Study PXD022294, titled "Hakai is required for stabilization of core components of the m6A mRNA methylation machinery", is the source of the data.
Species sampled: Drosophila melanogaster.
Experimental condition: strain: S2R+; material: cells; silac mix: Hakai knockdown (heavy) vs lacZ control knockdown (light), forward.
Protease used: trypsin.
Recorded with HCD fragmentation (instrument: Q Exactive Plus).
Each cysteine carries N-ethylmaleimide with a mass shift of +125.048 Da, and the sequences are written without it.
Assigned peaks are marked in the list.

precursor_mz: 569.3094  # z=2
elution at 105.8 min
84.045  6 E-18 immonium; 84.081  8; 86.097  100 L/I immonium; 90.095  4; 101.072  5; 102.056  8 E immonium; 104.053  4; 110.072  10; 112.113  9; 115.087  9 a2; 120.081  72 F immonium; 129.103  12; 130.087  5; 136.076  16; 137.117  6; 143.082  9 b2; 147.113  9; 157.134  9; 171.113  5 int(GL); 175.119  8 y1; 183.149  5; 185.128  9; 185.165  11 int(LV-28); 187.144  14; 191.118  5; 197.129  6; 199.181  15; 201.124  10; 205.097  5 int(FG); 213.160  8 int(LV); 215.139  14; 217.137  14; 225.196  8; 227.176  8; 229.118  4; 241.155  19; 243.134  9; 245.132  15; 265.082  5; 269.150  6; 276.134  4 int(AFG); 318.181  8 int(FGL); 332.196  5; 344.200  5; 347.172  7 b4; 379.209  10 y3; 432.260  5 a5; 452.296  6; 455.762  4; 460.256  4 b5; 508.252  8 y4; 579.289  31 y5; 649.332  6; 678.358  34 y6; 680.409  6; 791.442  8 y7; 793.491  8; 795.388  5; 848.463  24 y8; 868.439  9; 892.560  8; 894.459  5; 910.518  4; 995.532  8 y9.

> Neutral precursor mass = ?
Neutral mass = 2 × (m/z − 1.00728) = 1136.604 Da.

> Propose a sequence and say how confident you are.
AAFGLVAEGFR
Probability correct: 0.99

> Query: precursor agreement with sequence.
We calculate m/z 569.3062, so the error is +5.6 ppm.

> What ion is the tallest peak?
That peak, m/z 86.097, is L/I immonium: the immonium ion of leucine or isoleucine.

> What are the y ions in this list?
y1, y3, y4, y5, y6, y7, y8 and y9.